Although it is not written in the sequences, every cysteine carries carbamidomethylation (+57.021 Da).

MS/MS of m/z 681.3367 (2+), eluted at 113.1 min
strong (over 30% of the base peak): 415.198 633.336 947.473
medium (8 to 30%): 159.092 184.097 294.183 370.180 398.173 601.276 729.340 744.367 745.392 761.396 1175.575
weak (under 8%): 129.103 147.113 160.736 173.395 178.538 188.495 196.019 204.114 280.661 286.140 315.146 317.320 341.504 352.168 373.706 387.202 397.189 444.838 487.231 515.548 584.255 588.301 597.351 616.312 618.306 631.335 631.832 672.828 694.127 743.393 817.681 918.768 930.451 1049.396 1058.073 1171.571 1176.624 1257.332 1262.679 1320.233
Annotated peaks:
mz,ion
147.113,y(1)
294.183,y(2)
633.336,y(5)
761.396,y(6)
947.473,y(7)
1175.575,y(8)
588.301,y(8)²⁺
415.198,b(2)
601.276,b(3)
729.340,b(4)
129.103,y(1)-H2O
616.312,y(5)-NH3
744.367,y(6)-NH3
930.451,y(7)-NH3
397.189,b(2)-H2O
398.173,b(2)-NH3
584.255,b(3)-NH3
387.202,a(2)
672.828,p-NH3²⁺
315.146,WQ internal
487.231,PNQF internal
159.092,immonium W
Peptide: WK(+100.02)WQPNQFK (99%)
Elemental formula: C66H88N16O16
Calculated monoisotopic mass: 1360.6564 Da
Precursor error: +1.8 ppm
Explained intensity: 75%
Bond coverage: 6 of 8
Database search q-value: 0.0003
From protein: NADH-cytochrome b5 reductase 2 (MCR1, P36060)
Taxon: Saccharomyces cerevisiae
Residues whose order the peaks leave open: P5-Q7

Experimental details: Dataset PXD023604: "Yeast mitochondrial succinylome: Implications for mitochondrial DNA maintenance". Sample origin: Saccharomyces cerevisiae. The study maps lysine succinylation of proteins in purified mitochondria of Saccharomyces cerevisiae. Mitoplasts from wild type and an LSC1 deletion strain (succinyl-CoA ligase subunit) were analysed in biological triplicates, with anti-succinyllysine enrichment and a protein background aliquot. Conditions of this sample: material: mitochondria (mitoplasts); genotype: wild type; extract: anti-succinyllysine enrichment. Digestion of the proteins employed trypsin. These are HCD spectra acquired on LTQ Orbitrap Elite.